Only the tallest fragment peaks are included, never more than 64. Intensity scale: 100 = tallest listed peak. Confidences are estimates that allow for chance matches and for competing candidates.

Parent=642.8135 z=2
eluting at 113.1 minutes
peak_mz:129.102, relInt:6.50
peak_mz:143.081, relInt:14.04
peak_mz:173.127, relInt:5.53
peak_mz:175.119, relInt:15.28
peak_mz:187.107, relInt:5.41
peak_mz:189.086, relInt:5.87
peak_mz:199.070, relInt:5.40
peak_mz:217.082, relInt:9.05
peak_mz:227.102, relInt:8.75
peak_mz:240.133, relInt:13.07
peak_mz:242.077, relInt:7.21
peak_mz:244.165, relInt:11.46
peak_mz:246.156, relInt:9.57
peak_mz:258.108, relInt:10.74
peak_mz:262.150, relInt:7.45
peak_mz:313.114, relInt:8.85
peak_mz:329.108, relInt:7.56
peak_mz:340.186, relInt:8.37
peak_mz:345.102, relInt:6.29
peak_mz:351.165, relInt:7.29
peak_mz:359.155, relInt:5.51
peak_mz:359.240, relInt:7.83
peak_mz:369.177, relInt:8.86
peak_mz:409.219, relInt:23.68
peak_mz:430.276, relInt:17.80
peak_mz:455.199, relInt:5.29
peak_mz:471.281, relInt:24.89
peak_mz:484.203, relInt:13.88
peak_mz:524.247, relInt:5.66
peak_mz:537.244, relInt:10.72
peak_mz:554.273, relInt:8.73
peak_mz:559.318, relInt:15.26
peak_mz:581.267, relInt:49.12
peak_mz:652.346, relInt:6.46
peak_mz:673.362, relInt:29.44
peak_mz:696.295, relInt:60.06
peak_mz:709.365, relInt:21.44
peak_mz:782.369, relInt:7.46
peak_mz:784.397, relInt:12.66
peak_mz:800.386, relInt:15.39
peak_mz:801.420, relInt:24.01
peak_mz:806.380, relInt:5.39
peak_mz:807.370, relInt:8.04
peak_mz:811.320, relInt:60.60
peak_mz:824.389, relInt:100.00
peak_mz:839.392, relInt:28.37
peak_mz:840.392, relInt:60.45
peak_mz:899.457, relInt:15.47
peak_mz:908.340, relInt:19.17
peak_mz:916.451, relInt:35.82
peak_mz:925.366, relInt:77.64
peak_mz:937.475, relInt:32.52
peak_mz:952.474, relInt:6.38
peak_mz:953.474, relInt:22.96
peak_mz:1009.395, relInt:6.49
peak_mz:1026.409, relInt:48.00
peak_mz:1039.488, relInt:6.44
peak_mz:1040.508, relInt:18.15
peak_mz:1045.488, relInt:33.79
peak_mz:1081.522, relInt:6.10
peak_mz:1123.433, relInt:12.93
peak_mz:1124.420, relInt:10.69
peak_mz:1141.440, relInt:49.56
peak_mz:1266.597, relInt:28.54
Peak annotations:
- 175.119: y1 +R
- 246.156: y2 +A
- 359.240: y3 +L
- 430.276: y4 +A
- 559.318: y5 +E
- 673.362: y6 +N
- 801.420: y7 +Q
- 916.451: y8 +D
- 1045.488: y9 +E
- 240.133: b2 +[Gln->pyro-Glu]-QK
- 369.177: b3 +E
- 484.203: b4 +D
- 784.397: y7-NH3
- 351.165: b3-H2O
Candidates:
  [Gln->pyro-Glu]-QKEDQNEALAR (99%)
Formula: C52H85N17O21
Error: +1.4 ppm
Matched intensity: 20%
Organism: Schaalia odontolytica

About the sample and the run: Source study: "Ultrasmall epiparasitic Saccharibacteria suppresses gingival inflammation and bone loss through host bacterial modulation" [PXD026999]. Origin (species): Schaalia odontolytica. The study asks how association with the ultrasmall epibiont Saccharibacteria (TM7) changes its host bacterium Schaalia odontolytica XH001 and its ability to induce periodontal inflammation. Cell wall proteomes of XH001 cultures with and without the TM7 epibiont (5 biological replicates each) were compared by nanoLC-MS/MS. Sample details: material: cell wall; medium: brain heart infusion (BHI) broth; time: 24 h growth; extract: mutanolysin-released cell wall proteins. Proteins were subjected to digestion with trypsin. The data come from Orbitrap Fusion.